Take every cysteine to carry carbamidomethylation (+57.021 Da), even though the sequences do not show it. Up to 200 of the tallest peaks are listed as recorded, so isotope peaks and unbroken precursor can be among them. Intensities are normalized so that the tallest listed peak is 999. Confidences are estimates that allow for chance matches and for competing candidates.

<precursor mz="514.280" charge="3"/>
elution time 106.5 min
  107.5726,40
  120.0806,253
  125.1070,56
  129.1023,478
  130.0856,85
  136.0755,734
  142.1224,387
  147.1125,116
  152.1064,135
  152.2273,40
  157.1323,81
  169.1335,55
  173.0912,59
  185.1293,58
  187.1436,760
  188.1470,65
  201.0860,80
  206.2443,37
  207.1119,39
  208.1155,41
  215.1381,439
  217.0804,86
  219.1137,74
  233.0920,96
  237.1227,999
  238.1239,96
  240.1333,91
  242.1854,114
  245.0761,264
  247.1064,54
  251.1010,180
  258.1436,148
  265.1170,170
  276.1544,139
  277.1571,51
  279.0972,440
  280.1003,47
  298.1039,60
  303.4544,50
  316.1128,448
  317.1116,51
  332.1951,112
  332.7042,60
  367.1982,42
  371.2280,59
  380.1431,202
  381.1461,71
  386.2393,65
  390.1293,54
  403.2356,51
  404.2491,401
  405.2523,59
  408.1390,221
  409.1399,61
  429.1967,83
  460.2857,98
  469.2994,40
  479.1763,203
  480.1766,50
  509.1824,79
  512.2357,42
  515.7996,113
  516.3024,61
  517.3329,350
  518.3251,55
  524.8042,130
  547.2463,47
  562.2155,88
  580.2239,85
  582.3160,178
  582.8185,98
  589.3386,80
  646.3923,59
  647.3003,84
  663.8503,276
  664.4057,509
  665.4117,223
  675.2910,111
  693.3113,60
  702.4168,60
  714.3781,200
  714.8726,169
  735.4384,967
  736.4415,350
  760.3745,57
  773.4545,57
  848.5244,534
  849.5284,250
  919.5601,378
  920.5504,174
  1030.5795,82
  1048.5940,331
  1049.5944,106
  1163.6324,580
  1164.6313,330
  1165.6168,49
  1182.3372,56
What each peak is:
imm. F	120.0806
y1-H2O+	129.1023
y1-NH3+	130.0856
imm. Y	136.0755
y1+	147.1125
internal-AL-CO	157.1323
internal-EA-CO	173.0912
internal-AL	185.1293
a2+	187.1436
a2+ 13C	188.1470
internal-EA	201.0860
b2+	215.1381
internal-DE-CO	217.0804
internal-AF	219.1137
internal-TY-CO	237.1227
internal-TY-CO 13C	238.1239
internal-LK	242.1854
internal-DE	245.0761
internal-TY-H2O	247.1064
internal-YD-CO	251.1010
y2-H2O+	258.1436
internal-TY	265.1170
y2+	276.1544
y2+ 13C	277.1571
internal-YD	279.0972
internal-YD 13C	280.1003
internal-DEA-H2O	298.1039
internal-DEA	316.1128
internal-LAF	332.1951
y5++	332.7042
internal-LKE	371.2280
internal-TYD	380.1431
internal-TYD 13C	381.1461
y3-H2O+	386.2393
internal-YDE-H2O	390.1293
internal-ALAF	403.2356
y3+	404.2491
y3+ 13C	405.2523
internal-YDE	408.1390
internal-YDE 13C	409.1399
internal-DEAL	429.1967
y8++	460.2857
internal-YDEA	479.1763
internal-YDEA 13C	480.1766
y4+	517.3329
y9++	524.8042
y10++	582.3160
y10++ 13C	582.8185
y5-H2O+	646.3923
y11++	663.8503
y5+	664.4057
y5+ 13C	665.4117
b6-H2O+	675.2910
b6+	693.3113
y12++	714.3781
y6+	735.4384
y6+ 13C	736.4415
y7+	848.5244
y7+ 13C	849.5284
y8+	919.5601
y9-H2O+	1030.5795
y9+	1048.5940
y9+ 13C	1049.5944
y10+	1163.6324
y10+ 13C	1164.6313
Candidate: ITYDEALAFLKEK (prob. 0.99)
PTMs: none | Monoisotopic mass: 1539.8185 Da | Matched intensity: 85% | Bond coverage: 12 of 12 | Source protein: Asparagine--tRNA ligase (asnC, A0ABN3Z9H5) | Species: Bacillus atrophaeus | Measured neutral mass: 1539.818 Da

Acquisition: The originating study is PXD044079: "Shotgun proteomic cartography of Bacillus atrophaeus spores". Organism: Bacillus atrophaeus ATCC 9372. Experimental condition: strain: ATCC 9372; material: spores; extract: SDS-PAGE single band, trypsin digest. Proteins were proteolysed with trypsin. Which instrument? Q Exactive HF.